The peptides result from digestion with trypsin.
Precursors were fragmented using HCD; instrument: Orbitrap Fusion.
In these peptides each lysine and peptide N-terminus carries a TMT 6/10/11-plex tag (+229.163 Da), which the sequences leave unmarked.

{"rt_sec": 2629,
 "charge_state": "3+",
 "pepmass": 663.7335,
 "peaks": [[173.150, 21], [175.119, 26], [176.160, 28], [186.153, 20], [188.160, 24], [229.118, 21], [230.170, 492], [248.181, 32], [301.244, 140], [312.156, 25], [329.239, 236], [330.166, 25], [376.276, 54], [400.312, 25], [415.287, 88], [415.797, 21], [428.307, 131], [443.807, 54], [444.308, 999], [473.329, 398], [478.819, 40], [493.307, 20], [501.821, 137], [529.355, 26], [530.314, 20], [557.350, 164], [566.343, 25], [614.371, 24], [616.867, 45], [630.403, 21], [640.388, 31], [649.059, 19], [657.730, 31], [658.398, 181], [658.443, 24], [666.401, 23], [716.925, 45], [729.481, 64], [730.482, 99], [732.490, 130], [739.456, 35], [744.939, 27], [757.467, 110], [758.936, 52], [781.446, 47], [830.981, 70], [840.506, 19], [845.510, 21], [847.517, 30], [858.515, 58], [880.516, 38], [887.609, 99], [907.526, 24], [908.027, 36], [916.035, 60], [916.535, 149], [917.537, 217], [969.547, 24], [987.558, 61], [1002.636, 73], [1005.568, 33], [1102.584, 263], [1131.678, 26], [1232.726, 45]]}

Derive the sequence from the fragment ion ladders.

Precursor at m/z 663.7335 and 3+, hence neutral mass 1988.179 Da.

The y series is read from the C-terminus and starts from water plus a proton (19.018):
y1 376.276: +357.258 = K(+229.16)
y2 473.329: +97.053 = P
y4 887.609: +414.280 = a gap consistent with G + K(+229.16)
y5 1002.636: +115.027 = D
y6 1131.678: +129.042 = E
y7 1232.726: +101.048 = T
Last y ion to whole peptide (MH+): 756.46 = an unread stretch

Reading the b ions from the N-terminus, with a proton (1.007) as the start:
b1 329.239: +328.232 = V with the terminal +229.16
b2 428.307: +99.068 = V
b3 557.350: +129.043 = E
b4 658.398: +101.048 = T
b5 757.467: +99.069 = V
b6 858.515: +101.048 = T
b7 987.558: +129.043 = E
b8 1102.584: +115.026 = D

Result: VVETVTED<gap 414.280>PK, incomplete where a mass is shown.

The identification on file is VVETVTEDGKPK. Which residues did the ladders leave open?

- GK[+229.1629]: calculated 414.279, observed 414.280
Its calculated mass is 1988.176 Da, and the precursor gives 1988.179.

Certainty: secure
Marked peaks: [(229.118, "internal-VE"), (230.170, "tag ion"), (301.244, "a1"), (312.156, "internal-VET-H2O"), (329.239, "b1"), (330.166, "internal-VET"), (376.276, "y1"), (400.312, "a2"), (415.287, "internal-GK"), (415.797, "y3^2"), (428.307, "b2"), (444.308, "y4^2"), (473.329, "y2"), (493.307, "y5-NH3^2"), (501.821, "y5^2"), (529.355, "a3"), (530.314, "internal-DGK"), (557.350, "b3"), (566.343, "y6^2"), (616.867, "y7^2"), (630.403, "a4"), (640.388, "b4-H2O"), (657.730, "precursor-H2O^3"), (658.398, "b4"), (666.401, "y8^2"), (716.925, "y9^2"), (739.456, "b5-H2O"), (757.467, "b5"), (758.936, "b10^2"), (781.446, "y10^2"), (830.981, "y11^2"), (840.506, "b6-H2O"), (858.515, "b6"), (887.609, "y4"), (969.547, "b7-H2O"), (987.558, "b7"), (1002.636, "y5"), (1102.584, "b8"), (1131.678, "y6"), (1232.726, "y7")]